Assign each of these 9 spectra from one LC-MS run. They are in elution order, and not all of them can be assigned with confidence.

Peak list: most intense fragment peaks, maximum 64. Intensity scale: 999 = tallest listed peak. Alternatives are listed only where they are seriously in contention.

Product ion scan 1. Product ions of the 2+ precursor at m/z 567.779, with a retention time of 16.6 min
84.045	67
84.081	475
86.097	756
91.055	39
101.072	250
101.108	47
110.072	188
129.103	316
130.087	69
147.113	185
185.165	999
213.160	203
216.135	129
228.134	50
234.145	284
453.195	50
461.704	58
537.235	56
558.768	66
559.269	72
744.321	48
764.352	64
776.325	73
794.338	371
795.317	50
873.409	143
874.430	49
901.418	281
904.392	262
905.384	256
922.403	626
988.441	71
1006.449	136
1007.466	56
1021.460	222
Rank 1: LVQEQGSHSK and a sodium ion in place of a proton (+21.982 Da), position not fixed by the fragments
How sure: good, 90%
From protein: Myosin-10 (Myh10, Q61879); Location: 553-562; Species: Mus musculus
Ions assigned:
84.045	67	imm(Q-NH3)
84.081	475	imm(K-NH3)
86.097	756	imm(L/I)
91.055	39	?
101.072	250	imm(Q)
101.108	47	imm(K)
110.072	188	imm(H)
129.103	316	y1-H2O
130.087	69	y1-NH3
147.113	185	y1
185.165	999	a2
213.160	203	b2
216.135	129	y2-H2O
228.134	50	int. VQ
234.145	284	y2
453.195	50	y8-NH3^2+
461.704	58	y8^2+
537.235	56	?
558.768	66	precursor-H2O^2+
559.269	72	precursor-NH3^2+
744.321	48	?
764.352	64	b7
776.325	73	y7-H2O
794.338	371	y7
795.317	50	?
873.409	143	?
874.430	49	?
901.418	281	b8
904.392	262	y8-H2O
905.384	256	y8-NH3
922.403	626	y8
988.441	71	b9
1006.449	136	?
1007.466	56	?
1021.460	222	y9

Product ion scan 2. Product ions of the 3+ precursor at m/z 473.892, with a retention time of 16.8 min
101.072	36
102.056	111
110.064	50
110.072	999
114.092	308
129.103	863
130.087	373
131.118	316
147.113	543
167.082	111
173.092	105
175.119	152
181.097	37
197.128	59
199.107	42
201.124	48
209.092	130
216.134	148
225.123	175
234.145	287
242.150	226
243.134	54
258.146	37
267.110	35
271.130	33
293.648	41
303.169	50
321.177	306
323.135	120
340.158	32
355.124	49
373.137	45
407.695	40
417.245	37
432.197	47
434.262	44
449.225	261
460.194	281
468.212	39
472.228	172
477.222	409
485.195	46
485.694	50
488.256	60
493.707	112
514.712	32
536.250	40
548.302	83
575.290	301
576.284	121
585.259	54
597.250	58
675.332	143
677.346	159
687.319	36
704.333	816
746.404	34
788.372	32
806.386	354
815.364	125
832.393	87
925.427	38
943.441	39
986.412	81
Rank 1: KN[Ammonia-loss]NHHEENISSK
How sure: fair, 65%
Other candidates: KNN[Ammonia-loss]HHEENISSK (speculative, 10%); another sequence or form (speculative, 25%)
The doubt is over which residue is modified.
Ions assigned for the leading candidate:
101.072	36	?
102.056	111	imm(E)
110.064	50	?
110.072	999	imm(H)
114.092	308	?
129.103	863	y1-H2O
130.087	373	y1-NH3
131.118	316	?
147.113	543	y1
167.082	111	?
173.092	105	?
175.119	152	?
181.097	37	?
197.128	59	?
199.107	42	?
201.124	48	int. IS
209.092	130	b2-NH3
216.134	148	y2-H2O
225.123	175	?
234.145	287	y2
242.150	226	?
243.134	54	?
258.146	37	?
267.110	35	int. HE
271.130	33	?
293.648	41	?
303.169	50	y3-H2O
321.177	306	y3
323.135	120	b3-NH3
340.158	32	b3
355.124	49	int. EEN-H2O
373.137	45	int. EEN
407.695	40	?
417.245	37	?
432.197	47	?
434.262	44	y4
449.225	261	a4
460.194	281	b4-NH3
468.212	39	precursor-NH3^3+
472.228	172	y8^2+
477.222	409	b4
485.195	46	b8-NH3^2+
485.694	50	b8-NH3^2+ 13C
488.256	60	?
493.707	112	b8^2+
514.712	32	?
536.250	40	?
548.302	83	y5
575.290	301	?
576.284	121	?
585.259	54	b10-NH3^2+
597.250	58	b5-NH3
675.332	143	?
677.346	159	y6
687.319	36	?
704.333	816	?
746.404	34	?
788.372	32	y7-H2O
806.386	354	y7
815.364	125	?
832.393	87	?
925.427	38	y8-H2O
943.441	39	y8
986.412	81	b8

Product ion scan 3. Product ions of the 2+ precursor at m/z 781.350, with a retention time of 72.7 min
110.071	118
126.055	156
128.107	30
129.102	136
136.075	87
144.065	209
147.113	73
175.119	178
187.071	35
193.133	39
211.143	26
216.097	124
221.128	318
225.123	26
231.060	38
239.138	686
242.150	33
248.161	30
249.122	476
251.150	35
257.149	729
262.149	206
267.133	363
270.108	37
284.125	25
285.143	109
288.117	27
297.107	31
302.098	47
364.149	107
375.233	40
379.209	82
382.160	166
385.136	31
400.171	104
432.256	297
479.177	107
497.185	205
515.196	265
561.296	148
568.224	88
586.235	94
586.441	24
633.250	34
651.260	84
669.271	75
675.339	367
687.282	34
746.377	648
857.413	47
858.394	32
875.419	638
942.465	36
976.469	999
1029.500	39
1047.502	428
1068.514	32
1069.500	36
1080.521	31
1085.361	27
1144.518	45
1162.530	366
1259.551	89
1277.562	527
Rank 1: [Acetyl]-ELDDATEANEGLSR
How sure: speculative, 25%
Other candidates: another sequence or form (fair, 75%)
Ions assigned:
110.071	118	?
126.055	156	?
128.107	30	?
129.102	136	?
136.075	87	?
144.065	209	a1
147.113	73	?
175.119	178	y1
187.071	35	int. DA
193.133	39	?
211.143	26	?
216.097	124	?
221.128	318	?
225.123	26	?
231.060	38	int. DD
239.138	686	?
242.150	33	?
248.161	30	?
249.122	476	?
251.150	35	?
257.149	729	a2
262.149	206	y2
267.133	363	b2-H2O
270.108	37	int. DAT-H2O
284.125	25	?
285.143	109	b2
288.117	27	int. DAT
297.107	31	?
302.098	47	int. DDA
364.149	107	?
375.233	40	y3
379.209	82	?
382.160	166	b3-H2O
385.136	31	?
400.171	104	b3
432.256	297	y4
479.177	107	?
497.185	205	b4-H2O
515.196	265	b4
561.296	148	y5
568.224	88	b5-H2O
586.235	94	b5
586.441	24	?
633.250	34	?
651.260	84	?
669.271	75	b6-H2O
675.339	367	y6
687.282	34	b6
746.377	648	y7
857.413	47	y8-H2O
858.394	32	y8-NH3
875.419	638	y8
942.465	36	?
976.469	999	y9
1029.500	39	y10-H2O
1047.502	428	y10
1068.514	32	?
1069.500	36	?
1080.521	31	?
1085.361	27	?
1144.518	45	y11-H2O
1162.530	366	y11
1259.551	89	y12-H2O
1277.562	527	y12

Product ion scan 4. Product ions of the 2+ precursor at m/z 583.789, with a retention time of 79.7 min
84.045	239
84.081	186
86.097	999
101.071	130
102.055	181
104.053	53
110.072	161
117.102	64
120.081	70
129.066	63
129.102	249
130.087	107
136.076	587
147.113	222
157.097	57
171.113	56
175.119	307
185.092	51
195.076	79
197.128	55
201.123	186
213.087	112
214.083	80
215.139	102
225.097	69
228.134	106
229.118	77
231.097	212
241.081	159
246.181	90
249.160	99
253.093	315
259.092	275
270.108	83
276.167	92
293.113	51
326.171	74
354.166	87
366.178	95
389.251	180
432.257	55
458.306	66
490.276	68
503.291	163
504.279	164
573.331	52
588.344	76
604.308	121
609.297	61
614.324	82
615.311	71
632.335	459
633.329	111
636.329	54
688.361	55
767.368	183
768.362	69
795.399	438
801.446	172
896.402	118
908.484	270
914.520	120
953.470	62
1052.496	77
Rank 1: EELYQN[Deamidated]LTR
How sure: fair, 80%
Other candidates: EELYQ[Deamidated]NLTR (speculative, 20%)
The doubt is over which residue is modified.
From protein: Spectrin alpha chain, non-erythrocytic 1 (Sptan1, P16546); Location: 2427-2435; Species: Mus musculus
Ions assigned for the leading candidate:
84.045	239	imm(E-H2O)
84.081	186	?
86.097	999	imm(L/I)
101.071	130	imm(Q)
102.055	181	a1
104.053	53	?
110.072	161	?
117.102	64	?
120.081	70	?
129.066	63	?
129.102	249	?
130.087	107	?
136.076	587	imm(Y)
147.113	222	?
157.097	57	?
171.113	56	?
175.119	307	y1
185.092	51	?
195.076	79	?
197.128	55	int. LT-H2O
201.123	186	int. N[Deamidated]L-CO
213.087	112	?
214.083	80	?
215.139	102	int. LT
225.097	69	?
228.134	106	?
229.118	77	int. N[Deamidated]L
231.097	212	a2
241.081	159	b2-H2O
246.181	90	?
249.160	99	?
253.093	315	?
259.092	275	b2
270.108	83	?
276.167	92	y2
293.113	51	?
326.171	74	?
354.166	87	b3-H2O
366.178	95	?
389.251	180	y3
432.257	55	?
458.306	66	?
490.276	68	?
503.291	163	?
504.279	164	y4
573.331	52	?
588.344	76	?
604.308	121	?
609.297	61	?
614.324	82	y5-H2O
615.311	71	y5-NH3
632.335	459	y5
633.329	111	?
636.329	54	?
688.361	55	?
767.368	183	?
768.362	69	?
795.399	438	y6
801.446	172	?
896.402	118	?
908.484	270	y7
914.520	120	?
953.470	62	?
1052.496	77	?

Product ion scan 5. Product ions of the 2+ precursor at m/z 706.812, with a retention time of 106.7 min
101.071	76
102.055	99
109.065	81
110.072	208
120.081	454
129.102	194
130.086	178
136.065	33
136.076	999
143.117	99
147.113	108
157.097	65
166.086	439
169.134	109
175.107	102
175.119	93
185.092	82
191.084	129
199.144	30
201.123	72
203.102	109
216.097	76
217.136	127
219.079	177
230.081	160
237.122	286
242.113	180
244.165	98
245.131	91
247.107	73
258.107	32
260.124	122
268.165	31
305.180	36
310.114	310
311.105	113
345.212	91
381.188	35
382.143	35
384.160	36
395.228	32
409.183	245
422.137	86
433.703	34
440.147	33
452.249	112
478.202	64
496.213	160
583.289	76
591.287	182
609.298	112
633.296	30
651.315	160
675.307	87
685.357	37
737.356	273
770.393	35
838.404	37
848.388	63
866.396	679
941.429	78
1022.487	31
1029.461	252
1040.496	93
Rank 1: DGHVSLQEYM[Oxidation]AF
How sure: firm, 99%
From protein: Spectrin alpha chain, non-erythrocytic 1 (Sptan1, P16546); Location: 2383-2394; Species: Mus musculus; Residues the ladder does not order: D1-H3
Ions assigned:
101.071	76	imm(Q)
102.055	99	imm(E)
109.065	81	?
110.072	208	imm(H)
120.081	454	imm(F)
129.102	194	?
130.086	178	?
136.065	33	?
136.076	999	imm(Y)
143.117	99	?
147.113	108	?
157.097	65	?
166.086	439	y1
169.134	109	?
175.107	102	?
175.119	93	?
185.092	82	?
191.084	129	int. M[Oxidation]A-CO
199.144	30	?
201.123	72	int. SL
203.102	109	?
216.097	76	?
217.136	127	?
219.079	177	int. M[Oxidation]A
230.081	160	?
237.122	286	y2
242.113	180	?
244.165	98	?
245.131	91	?
247.107	73	?
258.107	32	int. QE
260.124	122	?
268.165	31	?
305.180	36	?
310.114	310	b3
311.105	113	int. YM[Oxidation]
345.212	91	?
381.188	35	a4
382.143	35	int. YM[Oxidation]A
384.160	36	y3
395.228	32	?
409.183	245	b4
422.137	86	int. EYM[Oxidation]-H2O
433.703	34	b8^2+
440.147	33	int. EYM[Oxidation]
452.249	112	?
478.202	64	b5-H2O
496.213	160	b5
583.289	76	?
591.287	182	b6-H2O
609.298	112	b6
633.296	30	?
651.315	160	?
675.307	87	?
685.357	37	?
737.356	273	b7
770.393	35	?
838.404	37	a8
848.388	63	b8-H2O
866.396	679	b8
941.429	78	?
1022.487	31	?
1029.461	252	b9
1040.496	93	?

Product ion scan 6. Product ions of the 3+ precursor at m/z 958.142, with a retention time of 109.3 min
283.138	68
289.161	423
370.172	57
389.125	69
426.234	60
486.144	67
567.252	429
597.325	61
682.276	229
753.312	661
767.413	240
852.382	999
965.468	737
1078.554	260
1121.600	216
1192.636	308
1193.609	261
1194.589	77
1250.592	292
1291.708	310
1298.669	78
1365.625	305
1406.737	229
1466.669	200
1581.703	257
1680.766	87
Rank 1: SPGQLQRPTGVAVDTN[Deamidated]GDIIVADYDNR
How sure: firm, 99%
From protein: Tripartite motif-containing protein 3 (Trim3, Q9R1R2); Location: 529-555; Species: Mus musculus; Residues the ladder does not order: S1-Q4, L5-R7, P8-V11, G17-D18, Y24-D25, N26-R27
Ions assigned:
283.138	68	int. PGQ
289.161	423	y2
370.172	57	b4
389.125	69	?
426.234	60	int. PTGVA
486.144	67	?
567.252	429	y4
597.325	61	?
682.276	229	y5
753.312	661	y6
767.413	240	b7
852.382	999	y7
965.468	737	y8
1078.554	260	y9
1121.600	216	b11
1192.636	308	b12
1193.609	261	?
1194.589	77	?
1250.592	292	y11
1291.708	310	b13
1298.669	78	?
1365.625	305	y12
1406.737	229	b14
1466.669	200	y13
1581.703	257	y14
1680.766	87	y15

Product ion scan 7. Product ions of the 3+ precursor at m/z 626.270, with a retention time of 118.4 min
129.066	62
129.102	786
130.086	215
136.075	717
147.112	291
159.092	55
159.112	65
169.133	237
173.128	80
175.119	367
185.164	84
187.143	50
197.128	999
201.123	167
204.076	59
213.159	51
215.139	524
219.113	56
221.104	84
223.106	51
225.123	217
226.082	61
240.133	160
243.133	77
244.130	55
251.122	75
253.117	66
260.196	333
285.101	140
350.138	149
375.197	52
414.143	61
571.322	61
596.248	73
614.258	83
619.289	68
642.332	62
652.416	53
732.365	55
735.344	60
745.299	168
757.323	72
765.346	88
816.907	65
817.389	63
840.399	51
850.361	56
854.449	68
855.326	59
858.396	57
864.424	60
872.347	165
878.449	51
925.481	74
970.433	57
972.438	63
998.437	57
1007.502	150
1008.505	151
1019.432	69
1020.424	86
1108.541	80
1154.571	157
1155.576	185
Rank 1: M[Oxidation]HESLMLFDSIC[Carbamidomethyl]NNK with a sodium ion in place of a proton (+21.982 Da) (unlocalised)
How sure: good, 85%
Other candidates: another sequence or form (speculative, 15%)
From protein: Guanine nucleotide-binding protein G(o) subunit alpha (Gnao1, P18872); Location: 244-258; Species: Mus musculus
Ions assigned:
129.066	62	?
129.102	786	y1-H2O
130.086	215	y1-NH3
136.075	717	?
147.112	291	y1
159.092	55	?
159.112	65	?
169.133	237	?
173.128	80	?
175.119	367	?
185.164	84	?
187.143	50	?
197.128	999	?
201.123	167	?
204.076	59	?
213.159	51	?
215.139	524	?
219.113	56	?
221.104	84	b2-CH4SO
223.106	51	?
225.123	217	?
226.082	61	?
240.133	160	?
243.133	77	?
244.130	55	y2-NH3
251.122	75	?
253.117	66	?
260.196	333	?
285.101	140	b2
350.138	149	?
375.197	52	y3
414.143	61	b3
571.322	61	?
596.248	73	b5-H2O
614.258	83	b5
619.289	68	?
642.332	62	?
652.416	53	?
732.365	55	?
735.344	60	y6
745.299	168	b6
757.323	72	?
765.346	88	?
816.907	65	?
817.389	63	?
840.399	51	?
850.361	56	?
854.449	68	?
855.326	59	y7-NH3
858.396	57	?
864.424	60	?
872.347	165	y7
878.449	51	?
925.481	74	?
970.433	57	?
972.438	63	?
998.437	57	?
1007.502	150	?
1008.505	151	?
1019.432	69	?
1020.424	86	?
1108.541	80	?
1154.571	157	?
1155.576	185	?

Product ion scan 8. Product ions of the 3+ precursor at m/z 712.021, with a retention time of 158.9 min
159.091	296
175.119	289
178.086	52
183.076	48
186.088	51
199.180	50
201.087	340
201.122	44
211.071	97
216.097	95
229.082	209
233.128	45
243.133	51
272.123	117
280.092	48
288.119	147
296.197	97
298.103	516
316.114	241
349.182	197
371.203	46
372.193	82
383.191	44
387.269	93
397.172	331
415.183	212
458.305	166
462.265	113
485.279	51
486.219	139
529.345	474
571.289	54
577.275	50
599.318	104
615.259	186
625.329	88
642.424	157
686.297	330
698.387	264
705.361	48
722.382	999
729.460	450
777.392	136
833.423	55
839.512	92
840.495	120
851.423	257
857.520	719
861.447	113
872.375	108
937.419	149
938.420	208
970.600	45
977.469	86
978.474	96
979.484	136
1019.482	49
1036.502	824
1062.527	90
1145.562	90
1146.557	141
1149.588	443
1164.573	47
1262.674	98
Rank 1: [Acetyl]-DASVAEAWLLGQEPYLSSR
How sure: good, 90%
From protein: Spectrin beta chain, non-erythrocytic 1 (Sptbn1, Q62261); Location: 2025-2043; Species: Mus musculus; Residues the ladder does not order: D1-A2
Ions assigned:
159.091	296	imm(W)
175.119	289	y1
178.086	52	?
183.076	48	?
186.088	51	int. GQ
199.180	50	?
201.087	340	a2
201.122	44	int. LS
211.071	97	b2-H2O
216.097	95	?
229.082	209	b2
233.128	45	?
243.133	51	?
272.123	117	int. AEA
280.092	48	?
288.119	147	a3
296.197	97	?
298.103	516	b3-H2O
316.114	241	b3
349.182	197	y3
371.203	46	?
372.193	82	?
383.191	44	?
387.269	93	?
397.172	331	b4-H2O
415.183	212	b4
458.305	166	?
462.265	113	y4
485.279	51	?
486.219	139	b5
529.345	474	?
571.289	54	?
577.275	50	?
599.318	104	?
615.259	186	b6
625.329	88	y5
642.424	157	?
686.297	330	b7
698.387	264	?
705.361	48	y6-NH3
722.382	999	y6
729.460	450	?
777.392	136	?
833.423	55	?
839.512	92	?
840.495	120	?
851.423	257	y7
857.520	719	?
861.447	113	?
872.375	108	b8
937.419	149	?
938.420	208	?
970.600	45	?
977.469	86	?
978.474	96	?
979.484	136	y8
1019.482	49	y9-NH3
1036.502	824	y9
1062.527	90	?
1145.562	90	?
1146.557	141	?
1149.588	443	y10
1164.573	47	?
1262.674	98	y11

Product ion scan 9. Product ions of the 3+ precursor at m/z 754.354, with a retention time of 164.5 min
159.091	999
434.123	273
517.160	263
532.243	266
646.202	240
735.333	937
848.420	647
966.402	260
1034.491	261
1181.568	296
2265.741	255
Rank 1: TEYSEENLLFWLAC[Carbamidomethyl]EDLK selected as M+1
How sure: good, 90%
From protein: Regulator of G-protein signaling 17 (Rgs17, Q9QZB0); Location: 104-121; Species: Mus musculus; Residues the ladder does not order: T1-L8, A13-K18
Ions assigned:
159.091	999	imm(W)
434.123	273	?
517.160	263	?
532.243	266	?
646.202	240	?
735.333	937	y6
848.420	647	y7
966.402	260	b8
1034.491	261	y8
1181.568	296	y9
2265.741	255	?

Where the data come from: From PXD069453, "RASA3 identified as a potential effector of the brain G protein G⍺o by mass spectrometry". The sample under study is from Mus musculus. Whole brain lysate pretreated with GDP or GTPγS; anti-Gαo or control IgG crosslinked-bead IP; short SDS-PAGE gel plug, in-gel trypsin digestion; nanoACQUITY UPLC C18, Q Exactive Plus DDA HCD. Sample conditions: material: whole brain lysate immunoprecipitate; treatment: anti-Gαo IP, GTPγS; dose: 100 µM nucleotide; extract: gel plug in-gel tryptic digest. Enzyme: trypsin. Mass spectrometer: Q Exactive Plus.